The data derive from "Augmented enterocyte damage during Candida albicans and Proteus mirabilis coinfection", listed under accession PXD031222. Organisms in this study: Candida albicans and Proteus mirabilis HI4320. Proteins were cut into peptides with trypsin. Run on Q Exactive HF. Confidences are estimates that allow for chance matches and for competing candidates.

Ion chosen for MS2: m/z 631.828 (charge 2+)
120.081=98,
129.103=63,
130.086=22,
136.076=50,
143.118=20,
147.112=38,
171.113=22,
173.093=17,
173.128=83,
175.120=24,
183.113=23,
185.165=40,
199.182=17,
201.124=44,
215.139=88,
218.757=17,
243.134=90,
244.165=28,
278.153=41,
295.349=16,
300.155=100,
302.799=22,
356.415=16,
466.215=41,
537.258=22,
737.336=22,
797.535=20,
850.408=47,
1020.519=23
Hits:
#1 IEGLLAEAGMMK	99%
Modifications: none
Elemental formula: C54H95N13O17S2
Monoisotopic mass: 1261.6410 Da
Bond coverage: 8 of 11
From protein: Protein translocase subunit SecA (secA, B4F102)
Protein positions: 282-293
Annotation:
120.081=98 ?,
129.103=63 y1-H2O,
130.086=22 y1-NH3,
136.076=50 ?,
143.118=20 internal GL-CO,
147.112=38 y1,
171.113=22 internal GL,
173.093=17 ?,
173.128=83 ?,
175.120=24 ?,
183.113=23 ?,
185.165=40 ?,
199.182=17 ?,
201.124=44 ?,
215.139=88 a2,
218.757=17 ?,
243.134=90 b2,
244.165=28 ?,
278.153=41 y2,
295.349=16 ?,
300.155=100 b3,
302.799=22 ?,
356.415=16 ?,
466.215=41 y4,
537.258=22 y5,
737.336=22 y7,
797.535=20 ?,
850.408=47 y8,
1020.519=23 y10